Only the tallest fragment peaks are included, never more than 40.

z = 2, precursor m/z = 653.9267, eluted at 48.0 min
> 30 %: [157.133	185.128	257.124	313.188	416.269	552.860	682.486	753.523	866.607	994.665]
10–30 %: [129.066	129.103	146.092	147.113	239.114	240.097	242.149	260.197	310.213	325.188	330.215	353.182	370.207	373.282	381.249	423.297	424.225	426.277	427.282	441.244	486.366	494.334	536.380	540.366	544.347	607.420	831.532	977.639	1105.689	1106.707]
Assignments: y1-H2O+ at 129.103 | y1+ at 147.113 | a2+ at 157.133 | b2+ at 185.128 | int LQ at 242.149 | int QQ at 257.124 | y2+ at 260.197 | int PVL at 310.213 | b3+ at 313.188 | int LQQ at 370.207 | y3+ at 373.282 | int IAPV at 381.249 | int PVLL at 423.297 | b4+ at 441.244 | y4+ at 486.366 | int PVLLL at 536.380 | y6+ at 682.486 | y7+ at 753.523 | y8+ at 866.607 | y9-NH3+ at 977.639 | y9+ at 994.665 | y10-NH3+ at 1105.689
Top candidate: ALQQIAPVLLLK, confident, 99%
Modified residues: none | Formula: C62H111N15O15 | Species: Escherichia coli | Termini: one end was not made by the enzyme | Stretches of unproven order: A1-L2, P7-V8

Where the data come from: Species in the dataset: Escherichia coli and Saccharomyces cerevisiae. Digestion of the proteins employed trypsin. Note that the data were acquired on Orbitrap Exploris 480 with HCD fragmentation.